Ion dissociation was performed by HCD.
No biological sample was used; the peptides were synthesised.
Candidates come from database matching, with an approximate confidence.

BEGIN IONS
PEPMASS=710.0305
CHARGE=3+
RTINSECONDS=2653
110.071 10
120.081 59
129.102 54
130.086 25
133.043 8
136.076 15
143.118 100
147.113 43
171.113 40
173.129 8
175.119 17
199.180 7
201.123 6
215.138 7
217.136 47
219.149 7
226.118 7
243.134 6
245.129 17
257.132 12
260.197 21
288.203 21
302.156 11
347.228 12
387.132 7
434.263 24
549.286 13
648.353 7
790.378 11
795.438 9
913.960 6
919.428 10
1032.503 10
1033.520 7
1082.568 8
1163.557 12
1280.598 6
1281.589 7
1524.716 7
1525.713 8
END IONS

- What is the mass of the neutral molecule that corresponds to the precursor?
  Evaluating 3 × (m/z − 1.00728) gives 2127.070 Da.

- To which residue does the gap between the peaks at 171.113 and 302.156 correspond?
  Gap of 131.043 observed, consistent with residue mass 131.040 for methionine (M).

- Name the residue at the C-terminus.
  K, lysine.

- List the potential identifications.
  AVMLENYRNLEFVDSSLK
Match confidence: almost certain, 99%

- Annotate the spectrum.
  147.113 y1 | 260.197 y2 | 347.228 y3 | 434.263 y4 | 549.286 y5 | 648.353 y6 | 795.438 y7 | 913.960 y15^2 | 171.113 b2 | 302.156 b3 | 129.102 y1-H2O | 130.086 y1-NH3 | 143.118 a2 | 173.129 int. SL-CO | 201.123 int. SL | 215.138 int. LE-CO | 217.136 int. ML-CO | 243.134 int. LE | 245.129 int. ML | 120.081 imm(F) | 136.076 imm(Y)

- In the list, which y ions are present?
  y1, y2, y3, y4, y5, y6, y7 and y15.